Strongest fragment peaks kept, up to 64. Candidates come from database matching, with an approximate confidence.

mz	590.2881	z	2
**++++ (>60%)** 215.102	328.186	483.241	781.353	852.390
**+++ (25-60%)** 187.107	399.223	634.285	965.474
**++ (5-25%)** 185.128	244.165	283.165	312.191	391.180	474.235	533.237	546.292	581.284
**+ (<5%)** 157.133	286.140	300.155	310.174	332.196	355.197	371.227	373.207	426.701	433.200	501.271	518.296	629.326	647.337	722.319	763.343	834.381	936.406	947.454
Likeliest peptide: DVLAFTC(cam)EPK
Match probability: 99%
Could also be: none in contention
Formula: C52H82N12O17S
Precursor error: -2.1 ppm
Backbone bonds with an ion: 7 of 9
Peak assignments:
m/z 157.133: LA-28 internal
m/z 185.128: LA internal
m/z 187.107: a2
m/z 215.102: b2
m/z 244.165: y2
m/z 310.174: b3-18
m/z 328.186: b3
m/z 332.196: LAF internal
m/z 355.197: y3-18
m/z 371.227: a4
m/z 373.207: y3
m/z 391.180: y6^2
m/z 399.223: b4
m/z 426.701: y7^2
m/z 474.235: y8-18^2
m/z 483.241: y8^2
m/z 518.296: a5
m/z 533.237: y4
m/z 546.292: b5
m/z 581.284: precursor-18^2
m/z 629.326: b6-18
m/z 634.285: y5
m/z 647.337: b6
m/z 763.343: y6-18
m/z 781.353: y6
m/z 834.381: y7-18
m/z 852.390: y7
m/z 936.406: b8
m/z 965.474: y8

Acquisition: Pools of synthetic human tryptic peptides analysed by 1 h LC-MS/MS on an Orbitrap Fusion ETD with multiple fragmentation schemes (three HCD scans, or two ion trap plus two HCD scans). The fragmentation method was HCD. No biological sample was used; the peptides were synthesised.